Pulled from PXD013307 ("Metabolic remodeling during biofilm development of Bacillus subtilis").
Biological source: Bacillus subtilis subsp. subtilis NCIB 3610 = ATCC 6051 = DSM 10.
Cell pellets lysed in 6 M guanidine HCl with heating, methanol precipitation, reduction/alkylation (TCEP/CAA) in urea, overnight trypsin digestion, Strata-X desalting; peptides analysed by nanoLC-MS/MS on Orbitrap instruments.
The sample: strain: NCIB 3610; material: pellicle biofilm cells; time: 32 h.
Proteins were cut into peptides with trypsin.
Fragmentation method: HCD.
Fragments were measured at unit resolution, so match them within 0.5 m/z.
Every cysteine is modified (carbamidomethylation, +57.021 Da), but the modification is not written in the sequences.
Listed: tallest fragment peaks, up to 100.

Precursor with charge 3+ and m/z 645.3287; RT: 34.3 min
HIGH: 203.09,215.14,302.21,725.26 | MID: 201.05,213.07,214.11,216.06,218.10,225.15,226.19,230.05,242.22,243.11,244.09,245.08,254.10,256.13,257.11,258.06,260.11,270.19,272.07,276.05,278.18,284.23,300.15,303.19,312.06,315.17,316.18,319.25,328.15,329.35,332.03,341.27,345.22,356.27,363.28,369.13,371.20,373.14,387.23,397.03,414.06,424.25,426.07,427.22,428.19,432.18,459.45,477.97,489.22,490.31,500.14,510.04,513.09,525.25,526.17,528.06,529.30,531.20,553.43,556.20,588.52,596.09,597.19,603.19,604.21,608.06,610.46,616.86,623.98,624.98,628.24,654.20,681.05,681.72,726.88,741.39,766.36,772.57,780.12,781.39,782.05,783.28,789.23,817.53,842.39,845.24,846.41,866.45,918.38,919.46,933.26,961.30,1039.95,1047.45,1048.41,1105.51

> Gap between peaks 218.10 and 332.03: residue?
Observed 113.93, residue mass 114.04, matched to asparagine (N).

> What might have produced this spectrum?
MAVALSAADSVETARENAK
Estimated probability: 99%
Not ruled out: none in contention

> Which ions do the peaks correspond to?
218.10 [y2], 332.03 [y3], 789.23 [y7], 918.38 [y8], 610.46 [y11(2+)], 725.26 [y14(2+)], 781.39 [y15(2+)], 866.45 [y17(2+)], 203.09 [b2], 302.21 [b3], 373.14 [b4], 459.45 [b10(2+)], 623.98 [b13(2+)], 919.46 [y8+i]

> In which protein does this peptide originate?
Formate-dependent phosphoribosylglycinamide formyltransferase (purT, P39771), residues 357 to 375.

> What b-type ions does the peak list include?
b2, b3, b4, b10 and b13.